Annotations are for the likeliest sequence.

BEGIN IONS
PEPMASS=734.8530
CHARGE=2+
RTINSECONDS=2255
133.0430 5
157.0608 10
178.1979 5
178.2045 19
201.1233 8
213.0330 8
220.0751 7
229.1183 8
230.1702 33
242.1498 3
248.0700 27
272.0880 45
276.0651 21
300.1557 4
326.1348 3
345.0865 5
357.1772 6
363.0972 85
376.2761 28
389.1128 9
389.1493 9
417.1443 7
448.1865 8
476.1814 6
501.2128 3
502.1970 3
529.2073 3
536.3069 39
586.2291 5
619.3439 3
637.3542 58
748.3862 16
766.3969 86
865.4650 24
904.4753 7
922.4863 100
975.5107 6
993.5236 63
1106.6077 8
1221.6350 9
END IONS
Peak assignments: 376.2761 [y1 +K(tmt)], 536.3069 [y2 +C(cam)], 637.3542 [y3 +T], 766.3969 [y4 +E], 865.4650 [y5 +V], 922.4863 [y6 +G], 993.5236 [y7 +A], 1106.6077 [y8 +L], 1221.6350 [y9 +D], 248.0700 [b2 +SC(cam)], 363.0972 [b3 +D], 476.1814 [b4 +L], 619.3439 [y3-H2O], 748.3862 [y4-H2O], 904.4753 [y6-H2O], 975.5107 [y7-H2O], 345.0865 [b3-H2O], 529.2073 [b5-H2O], 586.2291 [b6-H2O], 220.0751 [a2], 448.1865 [a4], 201.1233 [int(DL-CO)], 229.1183 [int(DL)], 242.1498 [int(LAG)], 276.0651 [int(C(cam)D)], 300.1557 [int(DLA)], 357.1772 [int(DLAG)], 389.1493 [int(C(cam)DL)], 133.0430 [imm C(cam)], 230.1702 [intact tag]
Best match: SC(cam)DLAGVETC(cam)K(tmt)
Confidence: 99%
Elemental formula: C56[13C]4H102N15[15N]O22S2 | Monoisotopic mass: 1467.6901 Da | Explained intensity: 86% | Bonds covered: 9 of 10 | Source protein: Leucine carboxyl methyltransferase 1 (Lcmt1, A2RTH5) | Organism: Mus musculus | Neutral mass: 1467.691 Da | Order not fixed by the main ion series: S1-C2

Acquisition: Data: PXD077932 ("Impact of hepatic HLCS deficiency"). Taxon: Mus musculus. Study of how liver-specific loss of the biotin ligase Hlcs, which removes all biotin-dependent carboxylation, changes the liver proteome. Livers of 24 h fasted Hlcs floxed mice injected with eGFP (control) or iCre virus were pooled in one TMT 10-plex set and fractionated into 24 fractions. Sample details: run type: fraction series; material: liver; genotype: Hlcs floxed; time: 24 h fasted; tmt mix: eGFP-injected control and iCre-injected Hlcs liver knockout; fraction: 5. The digesting enzyme was trypsin. The instrument was Orbitrap Fusion Lumos, and the fragmentation method was HCD.